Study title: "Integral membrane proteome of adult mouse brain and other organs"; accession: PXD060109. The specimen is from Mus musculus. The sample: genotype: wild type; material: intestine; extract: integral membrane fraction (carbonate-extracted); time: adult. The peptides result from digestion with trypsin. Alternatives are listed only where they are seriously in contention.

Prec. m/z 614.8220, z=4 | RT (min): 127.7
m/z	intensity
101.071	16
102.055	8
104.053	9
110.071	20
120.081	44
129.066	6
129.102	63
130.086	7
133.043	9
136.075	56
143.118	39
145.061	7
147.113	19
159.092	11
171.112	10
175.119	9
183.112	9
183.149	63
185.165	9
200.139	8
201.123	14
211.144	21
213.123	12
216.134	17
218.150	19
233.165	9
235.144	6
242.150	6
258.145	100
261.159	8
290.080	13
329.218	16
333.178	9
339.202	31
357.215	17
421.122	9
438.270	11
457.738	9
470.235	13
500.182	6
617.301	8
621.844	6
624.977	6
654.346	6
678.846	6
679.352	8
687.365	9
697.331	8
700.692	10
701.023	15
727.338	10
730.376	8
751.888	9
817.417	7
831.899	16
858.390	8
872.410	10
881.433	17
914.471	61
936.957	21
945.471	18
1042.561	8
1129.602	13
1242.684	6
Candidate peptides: {"SGLVPIQVC[Carbamidomethyl]EMLSKPSIFHDAK": 0.99}
Modifications: carbamidomethylation on C9
Elemental formula: C109H178N28O32S2
Error: -0.6 ppm
Matched intensity: 84%
Backbone bonds with an ion: 19 of 21
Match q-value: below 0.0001
Source protein: Platelet endothelial cell adhesion molecule (Pecam1, Q08481)
Position in protein: 386-407
Taxon: Mus musculus
Observed mass: 2455.259 Da
Order not fixed by the main ion series: S1-G2, P5-I6
Peak assignments:
m/z 258.15: b3
m/z 129.10: y1-H2O
m/z 183.15: internal PI-CO
m/z 914.47: y8
m/z 120.08: immonium F
m/z 143.12: internal GL-CO
m/z 339.20: b4-H2O
m/z 936.96: y16-NH3++
m/z 211.14: internal PI
m/z 110.07: immonium H
m/z 147.11: y1
m/z 218.15: y2
m/z 945.47: y16++
m/z 216.13: internal SK
m/z 881.43: y15++
m/z 357.22: b4
m/z 329.22: a4
m/z 101.07: immonium Q
m/z 831.90: y14++
m/z 701.02: y18+++ isotope
m/z 201.12: y2-NH3
m/z 1129.60: y10
m/z 290.08: internal C[Carbamidomethyl]E
m/z 470.24: y4
m/z 438.27: internal VPIQ
m/z 700.69: y18+++
m/z 171.11: internal GL
m/z 133.04: immonium C(cam)
m/z 457.74: y8++
m/z 104.05: immonium M
m/z 687.37: y12++
m/z 233.17: internal IF-CO
m/z 333.18: y3
m/z 421.12: internal C[Carbamidomethyl]EM
m/z 751.89: y13++
m/z 617.30: y5
m/z 261.16: internal IF
m/z 102.06: immonium E
m/z 1042.56: y9
m/z 697.33: internal PSIFHD
m/z 679.35: y12-NH3++ isotope
m/z 200.14: y2-H2O
m/z 730.38: y6
m/z 130.09: y1-NH3
m/z 817.42: y7
m/z 145.06: b2
m/z 242.15: internal IQ
m/z 678.85: y12-NH3++
m/z 1242.68: y11
m/z 621.84: y11++